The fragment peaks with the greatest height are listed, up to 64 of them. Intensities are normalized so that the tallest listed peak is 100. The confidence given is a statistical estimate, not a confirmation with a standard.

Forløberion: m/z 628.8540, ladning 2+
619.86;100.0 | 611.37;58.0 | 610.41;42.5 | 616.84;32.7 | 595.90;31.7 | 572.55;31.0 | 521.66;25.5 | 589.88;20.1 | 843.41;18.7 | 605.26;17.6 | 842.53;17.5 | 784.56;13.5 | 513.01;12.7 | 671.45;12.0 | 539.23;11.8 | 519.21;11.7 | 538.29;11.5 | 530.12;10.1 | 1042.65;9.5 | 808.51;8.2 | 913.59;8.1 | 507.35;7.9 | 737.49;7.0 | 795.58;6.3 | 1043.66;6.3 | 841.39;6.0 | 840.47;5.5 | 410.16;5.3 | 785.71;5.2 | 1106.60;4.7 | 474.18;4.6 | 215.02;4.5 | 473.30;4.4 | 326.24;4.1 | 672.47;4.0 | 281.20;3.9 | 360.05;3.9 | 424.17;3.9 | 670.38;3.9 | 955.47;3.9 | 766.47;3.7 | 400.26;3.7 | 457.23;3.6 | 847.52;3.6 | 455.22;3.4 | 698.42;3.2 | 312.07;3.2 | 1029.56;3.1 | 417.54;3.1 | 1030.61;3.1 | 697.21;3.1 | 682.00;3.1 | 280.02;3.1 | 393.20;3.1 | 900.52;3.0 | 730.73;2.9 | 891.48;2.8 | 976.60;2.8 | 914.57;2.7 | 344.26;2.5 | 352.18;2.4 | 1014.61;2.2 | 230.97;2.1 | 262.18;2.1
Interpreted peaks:
619.86 prec-H2O^2
572.55 y9^2
784.56 y6
513.01 y8-H2O^2
671.45 y5
539.23 y4
1042.65 y8
913.59 y7
1043.66 y8 isotope
410.16 y3
785.71 y6 isotope
1106.60 b9
473.30 b4
326.24 b3-H2O
672.47 y5 isotope
766.47 y6-H2O
847.52 b7
455.22 b4-H2O
914.57 y7 isotope
344.26 b3
First choice: LTEELK[Label:2H(4)]EQMK[Label:2H(4)] 0.99
Chemical formula: C53H85[2H]8N13O19S | Error: +0.1 ppm | Intensity explained: 37% | Protein: Structural maintenance of chromosomes protein 1A (SMC1A, Q14683) | Measured neutral mass: 1255.693 Da | Order taken from the database: Q8-M9

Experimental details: The specimen is from Homo sapiens. Recorded for this sample: strain: Flp-In T-REx 293; material: cells; time: 3 h induction. Proteins were cut into peptides with trypsin. Instrument of acquisition: LTQ Orbitrap Elite. The fragment scans are low resolution (about ±0.5 m/z).